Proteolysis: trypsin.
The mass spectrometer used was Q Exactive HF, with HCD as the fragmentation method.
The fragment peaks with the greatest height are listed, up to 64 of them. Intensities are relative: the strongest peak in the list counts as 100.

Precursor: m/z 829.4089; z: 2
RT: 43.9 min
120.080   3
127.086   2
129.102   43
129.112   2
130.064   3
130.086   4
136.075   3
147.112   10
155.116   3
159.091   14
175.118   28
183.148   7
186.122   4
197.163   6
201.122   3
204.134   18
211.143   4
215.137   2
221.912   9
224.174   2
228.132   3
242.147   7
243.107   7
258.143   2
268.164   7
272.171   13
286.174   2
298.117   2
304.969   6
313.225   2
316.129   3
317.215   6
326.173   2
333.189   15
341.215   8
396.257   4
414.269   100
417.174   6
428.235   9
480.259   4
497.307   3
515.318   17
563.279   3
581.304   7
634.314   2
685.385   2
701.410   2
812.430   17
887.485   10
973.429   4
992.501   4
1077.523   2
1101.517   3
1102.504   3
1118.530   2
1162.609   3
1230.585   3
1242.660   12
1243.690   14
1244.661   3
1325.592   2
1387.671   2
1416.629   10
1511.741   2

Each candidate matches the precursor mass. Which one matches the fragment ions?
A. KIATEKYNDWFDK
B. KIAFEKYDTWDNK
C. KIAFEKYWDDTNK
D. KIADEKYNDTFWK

The answer is D. b and y ions matched in the spectrum: 5 for A, 4 for B, 4 for C and 12 for D.

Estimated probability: 0.99
Fragment matches: 147.112 (y1+), 333.189 (y2+), 480.259 (y3+), 581.304 (y4+), 973.429 (y7+), 1101.517 (y8+), 1230.585 (y9+), 1416.629 (y11+), 313.225 (b3+), 685.385 (b6+), 1077.523 (b9+), 1511.741 (b12+), 129.102 (y1-H2O+), 130.086 (y1-NH3+), 224.174 (b2-H2O+), 120.080 (immonium F), 136.075 (immonium Y), 159.091 (immonium W)